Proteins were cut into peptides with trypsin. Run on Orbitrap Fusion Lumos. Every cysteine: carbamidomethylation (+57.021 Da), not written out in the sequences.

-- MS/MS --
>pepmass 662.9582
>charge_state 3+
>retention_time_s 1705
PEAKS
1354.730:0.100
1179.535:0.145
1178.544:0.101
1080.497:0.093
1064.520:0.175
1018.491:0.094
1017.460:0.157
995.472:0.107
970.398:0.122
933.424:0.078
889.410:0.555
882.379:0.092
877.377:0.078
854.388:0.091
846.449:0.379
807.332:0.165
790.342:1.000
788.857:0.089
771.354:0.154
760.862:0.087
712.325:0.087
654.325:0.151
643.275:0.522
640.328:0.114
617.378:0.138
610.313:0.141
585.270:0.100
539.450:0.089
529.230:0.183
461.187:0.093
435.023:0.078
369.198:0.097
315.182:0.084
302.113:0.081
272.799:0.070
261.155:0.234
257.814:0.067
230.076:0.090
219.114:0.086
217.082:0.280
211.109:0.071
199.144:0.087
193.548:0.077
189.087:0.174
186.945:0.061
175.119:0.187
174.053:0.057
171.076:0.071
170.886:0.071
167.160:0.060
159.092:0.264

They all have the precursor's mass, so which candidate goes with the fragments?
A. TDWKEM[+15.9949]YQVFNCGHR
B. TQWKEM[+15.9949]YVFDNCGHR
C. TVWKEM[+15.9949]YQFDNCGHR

TDWKEM[+15.9949]YQVFNCGHR, candidate A. Matching the b and y ions to the spectrum gives 10 for A, 4 for B and 4 for C.

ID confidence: 99%
Fragment assignments:
175.119: y1
369.198: y3
529.230: y4
643.275: y5
790.342: y6
889.410: y7
1017.460: y8
217.082: b2
807.332: b6
970.398: b7
877.377: y13-NH3(2+)
189.087: a2
302.113: internal DW
315.182: internal WK
159.092: Imm-W